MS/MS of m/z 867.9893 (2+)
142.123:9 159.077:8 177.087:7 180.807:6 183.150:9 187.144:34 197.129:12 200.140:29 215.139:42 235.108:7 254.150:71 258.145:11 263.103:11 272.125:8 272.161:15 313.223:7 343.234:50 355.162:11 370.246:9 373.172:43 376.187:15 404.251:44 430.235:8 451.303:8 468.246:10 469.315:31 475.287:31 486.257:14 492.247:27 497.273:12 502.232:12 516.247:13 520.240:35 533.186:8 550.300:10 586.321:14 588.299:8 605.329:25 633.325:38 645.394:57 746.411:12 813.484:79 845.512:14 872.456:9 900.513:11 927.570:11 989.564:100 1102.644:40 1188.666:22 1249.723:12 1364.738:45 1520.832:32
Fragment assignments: y2 = 177.087 | y4 = 404.251 | y5 = 475.287 | y7 = 645.394 | y9 = 845.512 | y11 = 989.564 | y12 = 1102.644 | y13 = 1249.723 | y14 = 1364.738 | y16 = 1520.832 | b2 = 215.139 | b3 = 272.161 | b5 = 486.257 | b6 = 633.325 | b7 = 746.411 | y2-H2O = 159.077 | y3-H2O = 258.145 | b2-H2O = 197.129 | b3-H2O = 254.150 | b5-H2O = 468.246 | b9-H2O = 872.456 | a2 = 187.144 | a6 = 605.329 | internal AK = 200.140 | internal DF-CO = 235.108 | internal DF = 263.103 | internal GVD = 272.125 | internal LAK = 313.223 | internal GLAK = 370.246 | internal TGVD = 373.172 | internal DFI = 376.187
Hits:
- ITGVDFIGSTVGLAKVSA [0.99]
Modifications: none | Calculated mass: 1733.9564 Da | Backbone bonds with an ion: 11 of 17 | Protein: Disintegrin and metalloproteinase domain-containing protein 8 (Adam8, Q05910) | Residues: 286-303 | Protein's organism: Mus musculus | Order taken from the database: I1-T2, G8-S9, T10-V11, G12-L13, K15-V16, S17-A18

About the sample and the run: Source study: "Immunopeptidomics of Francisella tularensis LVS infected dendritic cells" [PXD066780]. The study identifies MHC class II peptides from Francisella tularensis presented by mouse bone marrow-derived dendritic cells infected with the LVS strain or its dsbA deletion mutant, with lipopolysaccharide-stimulated uninfected cells as controls. It also compares the proteomes of in vitro cultured LVS and LVS dsbA mutant bacteria by label-free quantitation. These are peptides measured without any protease digest. Acquisition instrument: Q Exactive.